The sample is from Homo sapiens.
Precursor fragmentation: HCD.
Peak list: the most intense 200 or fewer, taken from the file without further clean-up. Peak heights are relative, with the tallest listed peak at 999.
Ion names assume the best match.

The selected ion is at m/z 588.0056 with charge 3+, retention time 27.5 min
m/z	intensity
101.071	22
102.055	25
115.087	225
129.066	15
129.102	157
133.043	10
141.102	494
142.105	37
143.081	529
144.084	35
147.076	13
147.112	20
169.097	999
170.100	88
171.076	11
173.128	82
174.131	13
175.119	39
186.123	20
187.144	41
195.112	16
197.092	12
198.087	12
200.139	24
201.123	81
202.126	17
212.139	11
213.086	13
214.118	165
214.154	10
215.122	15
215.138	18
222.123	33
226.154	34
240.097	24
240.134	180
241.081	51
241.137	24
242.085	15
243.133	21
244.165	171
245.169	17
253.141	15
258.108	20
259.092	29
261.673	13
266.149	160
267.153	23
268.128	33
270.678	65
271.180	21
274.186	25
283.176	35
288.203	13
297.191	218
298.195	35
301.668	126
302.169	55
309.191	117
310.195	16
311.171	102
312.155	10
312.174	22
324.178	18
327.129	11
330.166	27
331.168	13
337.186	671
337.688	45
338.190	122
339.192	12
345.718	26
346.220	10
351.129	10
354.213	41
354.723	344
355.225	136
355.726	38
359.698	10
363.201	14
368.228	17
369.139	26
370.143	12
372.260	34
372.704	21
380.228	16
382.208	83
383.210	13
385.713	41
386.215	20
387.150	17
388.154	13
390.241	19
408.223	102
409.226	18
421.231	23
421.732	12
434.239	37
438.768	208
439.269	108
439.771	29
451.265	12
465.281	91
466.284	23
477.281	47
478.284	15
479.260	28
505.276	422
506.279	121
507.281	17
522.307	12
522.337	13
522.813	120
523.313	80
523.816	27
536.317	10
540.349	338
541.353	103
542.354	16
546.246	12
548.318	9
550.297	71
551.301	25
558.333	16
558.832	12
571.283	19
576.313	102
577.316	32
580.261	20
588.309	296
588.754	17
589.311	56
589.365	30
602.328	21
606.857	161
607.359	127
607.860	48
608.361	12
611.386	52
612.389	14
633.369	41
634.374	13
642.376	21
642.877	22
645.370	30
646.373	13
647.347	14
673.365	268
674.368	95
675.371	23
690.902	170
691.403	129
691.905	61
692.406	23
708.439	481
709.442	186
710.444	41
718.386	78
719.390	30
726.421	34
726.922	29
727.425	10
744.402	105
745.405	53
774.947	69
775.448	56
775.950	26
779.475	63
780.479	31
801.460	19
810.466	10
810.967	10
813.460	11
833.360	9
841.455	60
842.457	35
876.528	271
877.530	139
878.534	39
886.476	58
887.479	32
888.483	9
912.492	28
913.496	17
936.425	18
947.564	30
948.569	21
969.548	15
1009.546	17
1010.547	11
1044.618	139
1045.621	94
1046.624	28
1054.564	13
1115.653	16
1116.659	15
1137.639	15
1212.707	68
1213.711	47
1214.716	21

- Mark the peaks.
  115.087	a2
129.102	y1-H2O
141.102	internal-AP-CO
142.105	internal-AP-CO 13C
143.081	b2
144.084	b2 13C
147.112	y1
169.097	internal-AP
170.100	internal-AP 13C
186.123	a3
200.139	internal-AK
214.118	b3
215.122	b3 13C
226.154	y2-H2O
240.134	internal-AAP
241.137	internal-AAP 13C
244.165	y2
245.169	y2 13C
266.149	internal-PAP
267.153	internal-PAP 13C
270.678	y5²⁺
271.180	y5²⁺ 13C
283.176	a4
297.191	internal-PAK
298.195	internal-PAK 13C
311.171	b4
312.174	b4 13C
337.186	internal-APAP
338.190	internal-APAP 13C
339.192	internal-APAP 13C2
354.213	a5
354.723	y7²⁺
355.225	y7²⁺ 13C
355.726	y7²⁺ 13C2
368.228	internal-APAK
372.260	y3
382.208	b5
383.210	b5 13C
390.241	y8²⁺
434.239	internal-PAPAP
438.768	y9²⁺
439.269	y9²⁺ 13C
439.771	y9²⁺ 13C2
451.265	a6
465.281	internal-PAPAK
466.284	internal-PAPAK 13C
479.260	b6
505.276	internal-PAPAPA
506.279	internal-PAPAPA 13C
507.281	internal-PAPAPA 13C2
522.813	y11²⁺
523.313	y11²⁺ 13C
523.816	y11²⁺ 13C2
540.349	y5
541.353	y5 13C
542.354	y5 13C2
550.297	b7
551.301	b7 13C
558.333	y12²⁺
558.832	y12²⁺ 13C
606.857	y13²⁺
607.359	y13²⁺ 13C
607.860	y13²⁺ 13C2
608.361	y13²⁺ 13C3
611.386	y6
612.389	y6 13C
642.376	y14²⁺
642.877	y14²⁺ 13C
647.347	b8
690.902	y15²⁺
691.403	y15²⁺ 13C
691.905	y15²⁺ 13C2
692.406	y15²⁺ 13C3
708.439	y7
709.442	y7 13C
710.444	y7 13C2
718.386	b9
719.390	b9 13C
726.421	y16²⁺
726.922	y16²⁺ 13C
727.425	y16²⁺ 13C2
774.947	y17²⁺
775.448	y17²⁺ 13C
775.950	y17²⁺ 13C2
779.475	y8
780.479	y8 13C
810.466	y18²⁺
810.967	y18²⁺ 13C
876.528	y9
877.530	y9 13C
878.534	y9 13C2
886.476	b11
887.479	b11 13C
888.483	b11 13C2
947.564	y10
948.569	y10 13C
1044.618	y11
1045.621	y11 13C
1046.624	y11 13C2
1054.564	b13
1115.653	y12
1116.659	y12 13C
1212.707	y13
1213.711	y13 13C
1214.716	y13 13C2

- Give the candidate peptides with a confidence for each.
  AAAPAPAPAPAPAPAPAKPK (0.99)

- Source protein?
  Myosin light chain 1/3, skeletal muscle isoform (MYL1, P05976), residues 15 to 34.